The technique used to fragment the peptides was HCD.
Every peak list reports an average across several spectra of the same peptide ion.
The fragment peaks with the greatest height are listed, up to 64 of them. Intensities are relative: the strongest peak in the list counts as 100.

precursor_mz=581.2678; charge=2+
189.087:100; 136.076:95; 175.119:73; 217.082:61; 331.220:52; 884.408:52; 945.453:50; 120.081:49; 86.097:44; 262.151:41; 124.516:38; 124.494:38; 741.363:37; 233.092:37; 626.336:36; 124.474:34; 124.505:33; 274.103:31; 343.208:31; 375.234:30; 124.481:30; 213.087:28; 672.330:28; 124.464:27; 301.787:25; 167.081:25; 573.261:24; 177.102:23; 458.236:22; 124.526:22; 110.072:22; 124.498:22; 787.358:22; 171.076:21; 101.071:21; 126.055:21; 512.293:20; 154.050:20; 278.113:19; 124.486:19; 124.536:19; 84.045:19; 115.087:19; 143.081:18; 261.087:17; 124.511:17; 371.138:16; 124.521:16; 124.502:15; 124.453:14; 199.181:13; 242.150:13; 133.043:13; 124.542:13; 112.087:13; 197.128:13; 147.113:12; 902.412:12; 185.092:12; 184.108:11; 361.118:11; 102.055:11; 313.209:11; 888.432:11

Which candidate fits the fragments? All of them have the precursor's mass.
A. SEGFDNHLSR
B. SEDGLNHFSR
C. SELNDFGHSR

Candidate A. The counts of b and y ions that match are 10 for A, 4 for B and 4 for C.

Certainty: high, 99%
Fragment ions: 175.12 = y1 +R, 262.15 = y2 +S, 375.23 = y3 +L, 512.29 = y4 +H, 626.34 = y5 +N, 741.36 = y6 +D, 888.43 = y7 +F, 945.45 = y8 +G, 217.08 = b2 +SE, 274.10 = b3 +G, 189.09 = a2, 84.05 = immonium E-H2O, 86.10 = immonium L/I, 102.06 = immonium E, 110.07 = immonium H, 112.09 = immonium R-NH3, 120.08 = immonium F